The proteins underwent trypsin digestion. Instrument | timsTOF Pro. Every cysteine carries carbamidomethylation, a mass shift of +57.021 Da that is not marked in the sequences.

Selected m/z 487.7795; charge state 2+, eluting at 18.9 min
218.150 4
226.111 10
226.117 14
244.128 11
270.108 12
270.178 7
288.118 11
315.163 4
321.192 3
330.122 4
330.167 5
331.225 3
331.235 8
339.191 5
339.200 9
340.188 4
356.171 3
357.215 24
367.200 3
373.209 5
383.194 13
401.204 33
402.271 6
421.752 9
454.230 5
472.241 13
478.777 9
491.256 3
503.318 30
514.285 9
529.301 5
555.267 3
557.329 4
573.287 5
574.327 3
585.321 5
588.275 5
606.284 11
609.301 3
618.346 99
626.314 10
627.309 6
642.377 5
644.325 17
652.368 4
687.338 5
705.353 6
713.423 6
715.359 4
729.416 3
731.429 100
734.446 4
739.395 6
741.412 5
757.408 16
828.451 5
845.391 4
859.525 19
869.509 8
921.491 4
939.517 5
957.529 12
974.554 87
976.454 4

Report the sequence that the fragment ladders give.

The precursor, m/z 487.7795 with charge state 2+, has neutral mass 973.544 Da.

y ions, from the C-terminus, starting at water plus a proton (19.018):
y2 218.150: +199.132 = a mass that would fit A + K
y3 331.235: +113.085 = L/I
y4 402.271: +71.036 = A
y5 503.318: +101.047 = T
y6 618.346: +115.028 = D
y7 731.429: +113.083 = L/I
y8 859.525: +128.096 = K
MH+ - last y ion: 115.03 = D

Reading from the N-terminal end, the b series starts at a proton (1.007):
b2 244.128: +243.121 = a mass that would fit D + K, or G + W, or R + S
b3 357.215: +113.087 = L/I
b4 472.241: +115.026 = D
b5 573.287: +101.046 = T
b6 644.325: +71.038 = A
b7 757.408: +113.083 = L/I
b8 828.451: +71.043 = A
From: last b ion; to: whole peptide (MH+ - H2O); difference: 128.09 = K

Calculated mass 973.544 Da; matched peptide DKIDTAIAK. The steps do not tell L from I, so the letters chosen there are not shown by the ladders.

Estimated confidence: near certain, 99%
Peak annotations: y2 218.15; b2-H2O 226.12; b2 244.13; internal-DTA-H2O 270.11; internal-DTA 288.12; internal-IDT 330.17; y3 331.24; b3-H2O 339.20; b3-NH3 340.19; b3 357.22; internal-IDTA 401.20; y4 402.27; y8-NH3(2+) 421.75; b4-H2O 454.23; b4 472.24; prec-H2O(2+) 478.78; y5 503.32; b5 573.29; y6 618.35; b6-H2O 626.31; b6 644.33; y7-H2O 713.42; a7 729.42; y7 731.43; b7-H2O 739.40; b7 757.41; b8 828.45; y8 859.53; prec 974.55